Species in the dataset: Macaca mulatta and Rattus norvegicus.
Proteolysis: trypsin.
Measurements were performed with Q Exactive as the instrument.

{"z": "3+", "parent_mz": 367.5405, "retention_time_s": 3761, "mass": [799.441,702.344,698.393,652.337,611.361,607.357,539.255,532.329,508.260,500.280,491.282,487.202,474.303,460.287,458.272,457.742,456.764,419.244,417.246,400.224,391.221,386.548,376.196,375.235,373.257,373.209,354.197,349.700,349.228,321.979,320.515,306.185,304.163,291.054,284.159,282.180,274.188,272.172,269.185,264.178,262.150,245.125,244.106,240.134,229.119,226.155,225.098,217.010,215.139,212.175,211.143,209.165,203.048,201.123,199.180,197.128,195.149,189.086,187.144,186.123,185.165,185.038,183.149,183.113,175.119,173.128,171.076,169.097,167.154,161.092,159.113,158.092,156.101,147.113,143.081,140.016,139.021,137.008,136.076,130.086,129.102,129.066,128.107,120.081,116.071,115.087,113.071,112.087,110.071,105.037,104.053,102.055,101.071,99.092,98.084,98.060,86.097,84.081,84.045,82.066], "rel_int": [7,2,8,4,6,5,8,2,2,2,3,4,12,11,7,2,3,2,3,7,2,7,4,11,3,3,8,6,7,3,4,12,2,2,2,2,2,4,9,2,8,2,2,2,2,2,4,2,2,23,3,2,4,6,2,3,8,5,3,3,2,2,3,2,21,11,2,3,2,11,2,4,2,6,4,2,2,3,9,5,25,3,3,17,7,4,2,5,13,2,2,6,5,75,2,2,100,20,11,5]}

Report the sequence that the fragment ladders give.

The neutral mass of the precursor (m/z 367.5405, 3+) is 1099.600 Da.

y ladder, starting at 19.018 for water plus a proton, read from the C-terminus:
y1 175.119: +156.101 = R
y2 262.150: +87.031 = S
y3 375.235: +113.085 = L/I
y4 474.303: +99.068 = V
y5 611.361: +137.058 = H
y6 698.393: +87.032 = S
y7 799.441: +101.048 = T
Between the last y ion and the whole peptide (MH+): 301.17 = a stretch of undetermined residues

What the steps support is <gap 301.17>TSHVLSR; they leave the rest open. Leu and Ile weigh the same, so both are written L.

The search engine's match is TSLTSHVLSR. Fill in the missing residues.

301.17: TSL, 301.164 by calculation
The peptide's calculated mass is 1099.599 Da.

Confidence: secure, 99%
Peaks accounted for:
86.097  imm. L/I
110.071  imm. H
112.087  imm. R-NH3
158.092  y1-NH3
161.092  a2
171.076  b2-H2O
175.119  y1
189.086  b2
245.125  y2-NH3
262.150  y2
284.159  b3-H2O
306.185  y5(2+)
349.700  y6(2+)
375.235  y3
391.221  y7-H2O(2+)
400.224  y7(2+)
456.764  y8(2+)
474.303  y4
500.280  y9(2+)
611.361  y5
698.393  y6
799.441  y7